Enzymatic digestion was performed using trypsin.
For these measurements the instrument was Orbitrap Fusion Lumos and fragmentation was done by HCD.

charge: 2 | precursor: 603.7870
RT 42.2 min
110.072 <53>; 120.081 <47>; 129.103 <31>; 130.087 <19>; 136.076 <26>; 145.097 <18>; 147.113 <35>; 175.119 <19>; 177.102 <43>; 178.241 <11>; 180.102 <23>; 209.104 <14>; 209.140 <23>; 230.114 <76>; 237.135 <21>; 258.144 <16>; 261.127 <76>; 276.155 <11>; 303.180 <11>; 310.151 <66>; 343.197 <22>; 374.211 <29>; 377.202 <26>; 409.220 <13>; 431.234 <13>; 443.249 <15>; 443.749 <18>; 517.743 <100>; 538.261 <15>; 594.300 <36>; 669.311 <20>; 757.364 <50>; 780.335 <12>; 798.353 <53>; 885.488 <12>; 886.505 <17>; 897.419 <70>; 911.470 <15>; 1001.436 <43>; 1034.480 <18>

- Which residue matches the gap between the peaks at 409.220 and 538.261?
  The spacing of 129.041 matches glutamate (E), whose residue mass is 129.043.

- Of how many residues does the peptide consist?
  10 residues long.

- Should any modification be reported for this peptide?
  Modifications to report: none.

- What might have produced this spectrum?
  TAHVEYETEK
Confidence: high, 99%

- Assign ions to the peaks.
  147.113 -> y1, 276.155 -> y2, 377.202 -> y3, 669.311 -> y5, 798.353 -> y6, 897.419 -> y7, 1034.480 -> y8, 517.743 -> y8++, 310.151 -> b3, 409.220 -> b4, 538.261 -> b5, 129.103 -> y1-H2O, 130.087 -> y1-NH3, 258.144 -> y2-H2O, 780.335 -> y6-H2O, 145.097 -> a2, 209.104 -> internal AH, 209.140 -> internal HV-CO, 237.135 -> internal HV, 110.072 -> imm H, 136.076 -> imm Y

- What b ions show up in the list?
  b3, b4 and b5.